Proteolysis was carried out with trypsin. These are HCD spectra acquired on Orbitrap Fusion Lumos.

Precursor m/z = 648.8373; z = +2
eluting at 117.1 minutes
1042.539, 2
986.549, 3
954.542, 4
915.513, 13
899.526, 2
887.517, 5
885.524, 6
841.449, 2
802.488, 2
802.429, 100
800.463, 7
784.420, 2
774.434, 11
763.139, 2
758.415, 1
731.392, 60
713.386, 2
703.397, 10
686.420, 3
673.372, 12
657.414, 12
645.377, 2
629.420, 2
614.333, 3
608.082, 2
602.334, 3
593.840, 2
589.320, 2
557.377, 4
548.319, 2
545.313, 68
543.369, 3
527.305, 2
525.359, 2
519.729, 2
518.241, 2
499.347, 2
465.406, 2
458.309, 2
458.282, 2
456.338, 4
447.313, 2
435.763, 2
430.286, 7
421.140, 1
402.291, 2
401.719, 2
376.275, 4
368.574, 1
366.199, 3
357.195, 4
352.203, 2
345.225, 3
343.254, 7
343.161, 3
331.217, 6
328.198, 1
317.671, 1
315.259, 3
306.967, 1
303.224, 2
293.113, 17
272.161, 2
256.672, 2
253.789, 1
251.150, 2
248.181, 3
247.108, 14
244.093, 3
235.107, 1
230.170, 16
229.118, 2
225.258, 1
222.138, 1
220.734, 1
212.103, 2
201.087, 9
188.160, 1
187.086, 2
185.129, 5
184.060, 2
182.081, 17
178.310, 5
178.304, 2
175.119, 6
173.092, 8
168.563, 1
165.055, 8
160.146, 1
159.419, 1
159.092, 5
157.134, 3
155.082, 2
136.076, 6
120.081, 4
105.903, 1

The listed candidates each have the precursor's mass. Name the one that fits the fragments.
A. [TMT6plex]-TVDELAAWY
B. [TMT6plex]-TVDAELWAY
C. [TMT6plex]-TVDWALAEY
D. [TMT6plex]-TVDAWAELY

Selected: C, [TMT6plex]-TVDWALAEY. Counting the matched b and y ions gives 4 for A, 4 for B, 8 for C and 5 for D.

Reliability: almost certain, 99%
Fragment ions: 182.081 is y1, 331.217 is b1, 430.286 is b2, 545.313 is b3, 731.392 is b4, 802.429 is b5, 915.513 is b6, 986.549 is b7, 293.113 is y2-H2O, 527.305 is b3-H2O, 713.386 is b4-H2O, 784.420 is b5-H2O, 303.224 is a1, 402.291 is a2, 703.397 is a4, 774.434 is a5, 887.517 is a6, 157.134 is int. AL-CO, 173.092 is int. AE-CO, 185.129 is int. AL, 201.087 is int. AE, 136.076 is imm Y, 159.092 is imm W, 230.170 is cleaved tag